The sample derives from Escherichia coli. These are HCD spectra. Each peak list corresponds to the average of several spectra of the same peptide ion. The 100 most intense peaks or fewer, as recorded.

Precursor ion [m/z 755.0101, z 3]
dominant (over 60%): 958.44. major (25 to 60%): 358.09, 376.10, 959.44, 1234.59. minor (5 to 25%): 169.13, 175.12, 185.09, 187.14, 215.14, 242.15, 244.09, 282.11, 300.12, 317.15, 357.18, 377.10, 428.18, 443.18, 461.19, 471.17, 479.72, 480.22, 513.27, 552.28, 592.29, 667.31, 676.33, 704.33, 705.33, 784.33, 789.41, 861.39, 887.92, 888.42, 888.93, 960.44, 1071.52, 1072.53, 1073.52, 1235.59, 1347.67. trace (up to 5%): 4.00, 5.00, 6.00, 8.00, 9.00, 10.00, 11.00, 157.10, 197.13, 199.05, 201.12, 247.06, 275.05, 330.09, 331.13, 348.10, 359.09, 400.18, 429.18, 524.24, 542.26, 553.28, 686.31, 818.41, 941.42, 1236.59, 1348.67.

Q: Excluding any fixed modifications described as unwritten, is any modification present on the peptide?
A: Yes, record cyclised carbamidomethylation on C1.

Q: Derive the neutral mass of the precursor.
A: (m/z − 1.00728) × 3 = 2262.008 Da.

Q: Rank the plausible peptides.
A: C[Pyro-carbamidomethyl]MTIPSDQLYLPGHDYVDR (confidence 0.99)

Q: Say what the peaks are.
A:
mz,ion
157.10,PS-CO internal
175.12,y1
185.09,PS internal
187.14,TI-CO internal
197.13,TI-H2O internal
215.14,TI internal
242.15,QL internal
244.09,DQ internal
247.06,a2
275.05,b2
282.11,PSD-H2O internal
300.12,PSD internal
331.13,SDQ internal
348.10,a3
357.18,DQL internal
358.09,b3-H2O
359.09,b3-H2O M+1
376.10,b3
377.10,b3 M+1
428.18,PSDQ internal
429.18,PSDQ internal M+1
471.17,b4-H2O
479.72,y8++
480.22,y8++ M+1
552.28,y4
553.28,y4 M+1
667.31,y5
704.33,PSDQLY internal
705.33,PSDQLY internal M+1
861.39,y7
887.92,y15++
888.42,y15++ M+1
888.93,y15++ M+2
958.44,y8
959.44,y8 M+1
960.44,y8 M+2
1071.52,y9
1072.53,y9 M+1
1073.52,y9 M+2
1234.59,y10
1235.59,y10 M+1
1236.59,y10 M+2
1347.67,y11
1348.67,y11 M+1